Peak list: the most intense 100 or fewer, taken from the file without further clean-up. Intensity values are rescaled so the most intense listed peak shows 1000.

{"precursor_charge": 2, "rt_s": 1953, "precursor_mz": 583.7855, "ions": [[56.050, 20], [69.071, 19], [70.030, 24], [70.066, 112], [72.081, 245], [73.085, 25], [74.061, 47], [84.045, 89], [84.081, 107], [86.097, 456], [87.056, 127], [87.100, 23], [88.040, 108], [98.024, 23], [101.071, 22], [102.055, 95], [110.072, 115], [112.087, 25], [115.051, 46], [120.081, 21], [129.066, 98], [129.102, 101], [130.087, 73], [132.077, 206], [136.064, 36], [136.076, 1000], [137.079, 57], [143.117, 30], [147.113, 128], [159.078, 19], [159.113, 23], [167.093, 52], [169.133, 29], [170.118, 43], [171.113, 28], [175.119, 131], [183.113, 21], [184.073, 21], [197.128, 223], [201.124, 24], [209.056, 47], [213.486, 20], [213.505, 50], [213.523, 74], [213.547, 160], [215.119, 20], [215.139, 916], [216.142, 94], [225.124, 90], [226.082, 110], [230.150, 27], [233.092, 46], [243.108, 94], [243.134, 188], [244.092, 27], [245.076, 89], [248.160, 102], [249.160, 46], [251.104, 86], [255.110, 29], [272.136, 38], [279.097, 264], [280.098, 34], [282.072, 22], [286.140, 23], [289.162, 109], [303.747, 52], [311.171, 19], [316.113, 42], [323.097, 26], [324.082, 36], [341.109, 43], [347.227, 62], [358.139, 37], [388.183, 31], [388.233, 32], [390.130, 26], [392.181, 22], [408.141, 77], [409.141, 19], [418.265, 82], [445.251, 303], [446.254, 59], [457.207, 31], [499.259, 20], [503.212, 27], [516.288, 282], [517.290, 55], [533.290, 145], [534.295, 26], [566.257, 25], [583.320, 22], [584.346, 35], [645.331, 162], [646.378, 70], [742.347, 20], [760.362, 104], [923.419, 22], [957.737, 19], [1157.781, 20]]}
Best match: NQDYIDAVTK
Reliability: near certain, 99%
Modified residues: none | Chemical formula: C50H79N13O19 | Explained intensity: 39% | Bond coverage: 8 of 9 | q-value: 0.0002 | Measured neutral mass: 1165.556 Da
Peak annotations: 72.081 = imm V, 73.085 = imm V M+1, 74.061 = imm T, 84.045 = imm Q-NH3, 84.081 = imm K-NH3, 86.097 = imm L/I, 87.056 = a1, 87.100 = imm L/I M+1, 88.040 = imm D, 101.071 = imm Q, 129.102 = y1-H2O, 130.087 = y1-NH3, 136.076 = imm Y, 137.079 = imm Y M+1, 147.113 = y1, 226.082 = b2-NH3, 230.150 = y2-H2O, 243.108 = b2, 248.160 = y2, 286.140 = int(DAV), 341.109 = b3-NH3, 347.227 = y3, 358.139 = b3, 392.181 = int(DYI), 418.265 = y4, 533.290 = y5, 534.295 = y5 M+1, 646.378 = y6

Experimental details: Sample organism: Fructobacillus tropaeoli. Sample conditions: strain: CRL 2034; material: cell-free extract; medium: MRSf; time: 24 h growth; extract: size-exclusion chromatography selenium peak fraction, trypsin digest. The protease here was trypsin. Recorded with HCD fragmentation (instrument: Q Exactive HF).